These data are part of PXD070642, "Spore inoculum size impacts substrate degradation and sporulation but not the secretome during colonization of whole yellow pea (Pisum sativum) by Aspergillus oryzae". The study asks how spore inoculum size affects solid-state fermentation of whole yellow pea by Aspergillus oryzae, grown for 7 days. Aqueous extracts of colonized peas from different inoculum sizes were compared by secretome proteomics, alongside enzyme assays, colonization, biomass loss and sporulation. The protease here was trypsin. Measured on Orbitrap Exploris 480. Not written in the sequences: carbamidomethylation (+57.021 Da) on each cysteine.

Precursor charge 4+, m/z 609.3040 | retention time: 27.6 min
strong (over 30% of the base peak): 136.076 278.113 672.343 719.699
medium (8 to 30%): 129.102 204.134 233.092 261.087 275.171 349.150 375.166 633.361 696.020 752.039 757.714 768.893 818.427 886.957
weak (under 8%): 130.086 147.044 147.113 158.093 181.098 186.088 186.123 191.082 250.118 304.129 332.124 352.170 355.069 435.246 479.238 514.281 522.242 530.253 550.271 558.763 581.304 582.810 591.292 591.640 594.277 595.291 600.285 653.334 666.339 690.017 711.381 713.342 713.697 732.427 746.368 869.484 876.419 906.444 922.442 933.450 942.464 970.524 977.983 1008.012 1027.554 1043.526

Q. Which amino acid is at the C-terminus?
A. Lysine (K).

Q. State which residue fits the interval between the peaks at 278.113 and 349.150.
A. gap=71.037; residue=alanine (A); residue mass=71.037

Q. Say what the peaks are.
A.
147.113,y1+
204.134,y2+
275.171,y3+
633.361,y7+
732.427,y8+
869.484,y9+
435.246,y9++
970.524,y10+
1027.554,y11+
514.281,y11++
582.810,y12++
711.381,y15++
768.893,y16++
818.427,y17++
886.957,y18++
591.640,y18+++
653.334,y20+++
1008.012,y21++
672.343,y21+++
1043.526,y22++
696.020,y22+++
719.699,y23+++
757.714,y24+++
278.113,b2+
349.150,b3+
129.102,y1-H2O+
130.086,y1-NH3+
186.123,y2-H2O+
261.087,b2-NH3+
332.124,b3-NH3+
250.118,a2+
158.093,int. NA-CO
186.088,int. NA
136.076,immonium Y

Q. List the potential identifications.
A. YNAAGGQHVDSIGHGTHVSGTIAGK
Conf.: 0.99

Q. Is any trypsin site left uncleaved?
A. None present.

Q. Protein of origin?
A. Alkaline protease 1 (alp1, P12547, Aspergillus oryzae), residues 180 to 204.

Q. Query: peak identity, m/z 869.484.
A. That peak, m/z 869.484, is y9+: the last 9 residues (HVSGTIAGK), charge 1+.

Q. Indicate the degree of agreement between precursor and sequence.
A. A theoretical m/z of 609.3019 puts the error at +3.4 ppm.